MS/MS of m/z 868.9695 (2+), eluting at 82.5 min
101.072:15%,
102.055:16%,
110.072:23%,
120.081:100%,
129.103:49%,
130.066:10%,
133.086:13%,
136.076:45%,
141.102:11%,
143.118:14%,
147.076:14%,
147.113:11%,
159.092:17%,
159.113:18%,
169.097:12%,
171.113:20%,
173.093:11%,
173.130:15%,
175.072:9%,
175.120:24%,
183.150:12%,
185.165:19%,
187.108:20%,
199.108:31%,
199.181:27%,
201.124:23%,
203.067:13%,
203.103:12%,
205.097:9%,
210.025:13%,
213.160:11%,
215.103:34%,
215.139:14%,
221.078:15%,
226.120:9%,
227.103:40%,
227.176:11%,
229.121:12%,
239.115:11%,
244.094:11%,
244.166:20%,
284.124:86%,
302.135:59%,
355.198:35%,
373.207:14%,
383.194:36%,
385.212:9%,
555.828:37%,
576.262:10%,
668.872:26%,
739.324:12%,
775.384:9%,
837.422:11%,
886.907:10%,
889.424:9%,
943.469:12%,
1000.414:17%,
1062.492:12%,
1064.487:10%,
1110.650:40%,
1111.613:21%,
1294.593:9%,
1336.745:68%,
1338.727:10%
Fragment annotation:
147.113	y1 +K
244.166	y2 +P
373.207	y3 +E
1110.650	y10
555.828	y10(2+)
1336.745	y12 +PE
668.872	y12(2+)
215.103	b2 +VD
302.135	b3 +S
129.103	y1-H2O
355.198	y3-H2O
284.124	b3-H2O
383.194	b4-H2O
187.108	a2
102.055	Imm-E
Rank 1: VDSVPEPLVEVVTEPK, probability 99%
PTMs: none; Chemical formula: C78H129N17O27; Monoisotopic mass: 1735.9244 Da; Cleavages seen: 7 of 15; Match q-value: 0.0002

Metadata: Organism(s): Marchantia polymorpha. The study sets up miniTurbo-based proximity biotin labelling in the liverwort Marchantia polymorpha, using the plasma membrane SNARE proteins MpSYP12A and MpSYP13B as baits. Streptavidin pulldowns are compared with a Myc co-immunoprecipitation approach to identify candidate interactors of each SNARE. The peptides come from proteins digested with trypsin. For these measurements the instrument was Q Exactive and fragmentation was done by HCD.